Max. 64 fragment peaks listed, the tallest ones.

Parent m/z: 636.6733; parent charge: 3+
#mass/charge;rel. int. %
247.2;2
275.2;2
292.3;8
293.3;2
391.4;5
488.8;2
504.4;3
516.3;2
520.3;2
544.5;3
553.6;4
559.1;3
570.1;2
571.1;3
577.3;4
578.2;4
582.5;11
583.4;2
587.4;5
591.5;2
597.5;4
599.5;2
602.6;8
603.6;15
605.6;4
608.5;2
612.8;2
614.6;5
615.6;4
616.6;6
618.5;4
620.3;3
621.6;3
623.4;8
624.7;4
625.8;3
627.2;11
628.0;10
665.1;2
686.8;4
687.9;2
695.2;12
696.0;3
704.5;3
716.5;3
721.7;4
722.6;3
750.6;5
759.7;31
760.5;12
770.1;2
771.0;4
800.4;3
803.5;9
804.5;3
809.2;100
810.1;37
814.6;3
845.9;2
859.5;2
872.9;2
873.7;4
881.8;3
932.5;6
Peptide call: YKVEIASGKESEANLAAK
How sure: 99%
Other candidates: -
Elemental formula: C83H138N22O29 | Precursor error: -1.0 ppm | Explained intensity: 44% | Bonds covered: 9 of 17 | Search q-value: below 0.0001 | Neutral mass: 1906.998 Da | Order not fixed by the main ion series: Y1-K2, I5-A6, S7-K9, N14-K18
Marked peaks: b2-NH3 at 275.2, b2 at 292.3, b3 at 391.4, y5 at 516.3, b4 at 520.3, y6 at 587.4, y14++ at 695.2, b6 at 704.5, y7 at 716.5, y15++ at 759.7, y8 at 803.5, y8 13C at 804.5, y16++ at 809.2, y9 at 932.5

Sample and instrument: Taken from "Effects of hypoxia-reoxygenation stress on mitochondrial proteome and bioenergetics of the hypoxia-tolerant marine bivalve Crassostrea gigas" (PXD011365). Sample: Magallana gigas. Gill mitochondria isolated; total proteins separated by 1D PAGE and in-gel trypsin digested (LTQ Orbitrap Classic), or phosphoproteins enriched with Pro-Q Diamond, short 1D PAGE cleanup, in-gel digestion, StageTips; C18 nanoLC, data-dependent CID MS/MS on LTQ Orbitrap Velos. Enzyme used for proteolysis: trypsin. Fragmentation = CID. The fragment scans are low resolution (about ±0.5 m/z).